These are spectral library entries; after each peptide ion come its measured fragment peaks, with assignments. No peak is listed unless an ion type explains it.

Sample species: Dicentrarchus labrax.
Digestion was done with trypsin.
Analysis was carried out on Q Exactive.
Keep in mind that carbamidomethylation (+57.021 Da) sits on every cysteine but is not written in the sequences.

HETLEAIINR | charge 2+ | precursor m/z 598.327
```
peak 84.045 138 (E-H2O immonium)
peak 86.097 443 (L/I immonium)
peak 110.072 999 (H immonium)
peak 175.119 204 (y1)
peak 239.113 205 (a2)
peak 249.098 175 (b2-H2O)
peak 267.109 643 (b2)
peak 586.369 136 (y5)
peak 715.409 142 (y6)
peak 828.493 148 (y7)
peak 929.539 386 (y8)
peak 1058.578 233 (y9)
```
Conf.: almost certain, 99%

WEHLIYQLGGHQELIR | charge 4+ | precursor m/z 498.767
```
peak 143.118 174 (int. LG-CO)
peak 158.092 109 (y1-NH3)
peak 159.092 406 (W immonium)
peak 167.093 113 (int. GH-CO)
peak 171.113 113 (int. LG)
peak 175.119 605 (y1)
peak 195.088 258 (int. GH)
peak 223.155 106 (int. HL-CO)
peak 249.098 174 (int. EH-H2O)
peak 251.150 276 (int. HL)
peak 252.109 170 (int. GGH)
peak 267.109 231 (int. EH)
peak 271.176 148 (y2-NH3)
peak 288.203 143 (y2)
peak 292.129 271 (int. YQ)
peak 380.193 170 (int. EHL)
peak 398.227 341 (y6^2)
peak 401.287 277 (y3)
peak 426.738 146 (y7^2)
peak 453.188 676 (b3)
peak 455.249 624 (y8^2)
peak 511.791 355 (y9^2)
peak 530.330 608 (y4)
peak 538.277 164 (a4)
peak 566.272 561 (b4)
peak 566.815 93 (y10-H2O^2)
peak 567.312 314 (y10-NH3^2)
peak 641.367 93 (y5-NH3)
peak 651.360 115 (a5)
peak 658.388 999 (y5)
peak 679.357 366 (b5)
peak 795.447 183 (y6)
peak 842.417 130 (b6)
peak 852.467 141 (y7)
peak 909.490 569 (y8)
peak 1022.575 171 (y9)
```
Conf.: almost certain, 99%

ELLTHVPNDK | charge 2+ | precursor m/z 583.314
```
peak 84.045 93 (E-H2O immonium)
peak 84.081 176 (K-NH3 immonium)
peak 86.097 436 (L/I immonium)
peak 102.055 81 (a1)
peak 110.071 187 (H immonium)
peak 129.102 167 (y1-H2O)
peak 130.086 127 (y1-NH3)
peak 147.113 224 (y1)
peak 169.133 39 (int. VP-CO)
peak 197.129 183 (int. VP)
peak 209.140 53 (int. HV-CO)
peak 215.139 593 (a2)
peak 225.123 91 (b2-H2O)
peak 237.134 69 (int. HV)
peak 239.114 71 (int. TH)
peak 243.134 355 (b2)
peak 262.140 174 (y2)
peak 327.129 82 (int. PND)
peak 338.182 106 (int. THV)
peak 338.206 62 (b3-H2O)
peak 352.197 64 (int. LTH)
peak 355.184 112 (y6^2)
peak 359.156 47 (y3-NH3)
peak 376.183 57 (y3)
peak 405.708 65 (y7^2)
peak 439.254 52 (b4-H2O)
peak 451.267 64 (int. LTHV)
peak 455.224 102 (y4-H2O)
peak 456.209 60 (y4-NH3)
peak 462.249 62 (y8^2)
peak 473.235 999 (y4)
peak 572.303 289 (y5)
peak 576.311 98 (b5-H2O)
peak 675.384 94 (b6-H2O)
peak 693.393 84 (b6)
peak 709.364 88 (y6)
peak 810.408 150 (y7)
peak 923.492 55 (y8)
```
Conf.: almost certain, 99%

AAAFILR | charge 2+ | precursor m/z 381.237
```
peak 86.097 161 (L/I immonium)
peak 112.087 41 (R-NH3 immonium)
peak 115.087 312 (a2)
peak 120.081 999 (F immonium)
peak 143.081 240 (b2)
peak 157.108 15 (y1-H2O)
peak 158.092 62 (y1-NH3)
peak 175.119 263 (y1)
peak 186.123 28 (a3)
peak 191.118 112 (int. AF-CO)
peak 214.118 44 (b3)
peak 219.113 62 (int. AF)
peak 271.175 29 (y2-NH3)
peak 288.202 61 (y2)
peak 332.197 17 (int. AFI)
peak 384.260 17 (y3-NH3)
peak 401.286 108 (y3)
peak 548.355 97 (y4)
peak 619.392 122 (y5)
```
Conf.: almost certain, 99%

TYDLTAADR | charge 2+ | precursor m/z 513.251
```
peak 74.061 300 (a1)
peak 86.097 918 (L/I immonium)
peak 88.040 77 (D immonium)
peak 112.087 72 (R-NH3 immonium)
peak 136.076 885 (Y immonium)
peak 175.119 392 (y1)
peak 237.123 999 (a2)
peak 265.118 316 (b2)
peak 380.145 206 (b3)
peak 432.220 123 (y4)
peak 533.268 303 (y5)
peak 646.350 145 (y6)
peak 761.378 262 (y7)
```
Conf.: almost certain, 99%